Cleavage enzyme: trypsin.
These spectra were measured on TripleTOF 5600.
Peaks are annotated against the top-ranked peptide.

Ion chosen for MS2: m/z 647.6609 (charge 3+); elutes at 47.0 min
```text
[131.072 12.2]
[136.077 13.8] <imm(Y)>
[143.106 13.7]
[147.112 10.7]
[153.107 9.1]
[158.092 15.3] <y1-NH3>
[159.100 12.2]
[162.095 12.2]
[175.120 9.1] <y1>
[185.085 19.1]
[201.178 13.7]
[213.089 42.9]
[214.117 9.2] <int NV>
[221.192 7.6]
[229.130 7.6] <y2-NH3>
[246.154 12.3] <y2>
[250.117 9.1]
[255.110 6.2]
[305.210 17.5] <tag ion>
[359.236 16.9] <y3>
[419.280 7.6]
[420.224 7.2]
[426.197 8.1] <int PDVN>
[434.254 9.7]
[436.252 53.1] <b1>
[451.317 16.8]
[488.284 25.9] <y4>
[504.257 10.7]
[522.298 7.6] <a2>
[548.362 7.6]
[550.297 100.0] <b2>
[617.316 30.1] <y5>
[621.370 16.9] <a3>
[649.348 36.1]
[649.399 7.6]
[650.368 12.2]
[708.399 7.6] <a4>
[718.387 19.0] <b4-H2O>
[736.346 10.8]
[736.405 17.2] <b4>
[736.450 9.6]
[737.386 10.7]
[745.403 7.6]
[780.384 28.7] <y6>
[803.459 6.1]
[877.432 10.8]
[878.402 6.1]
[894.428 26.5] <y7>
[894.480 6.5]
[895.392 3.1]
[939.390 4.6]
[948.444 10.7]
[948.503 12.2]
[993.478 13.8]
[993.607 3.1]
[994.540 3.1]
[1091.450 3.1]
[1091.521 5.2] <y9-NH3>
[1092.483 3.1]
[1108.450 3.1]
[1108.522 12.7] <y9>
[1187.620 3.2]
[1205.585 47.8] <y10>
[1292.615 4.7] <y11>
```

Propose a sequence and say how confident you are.
(+304.21)-MNVSPDVNYEELAR
Probability correct: 0.99

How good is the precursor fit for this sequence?
The theoretical value, m/z 647.6612, yields a relative error of -0.4 ppm.

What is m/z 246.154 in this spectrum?
The peak at m/z 246.154 is y2: the last 2 residues (AR), charge 1+.

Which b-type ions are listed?
b1, b2 and b4.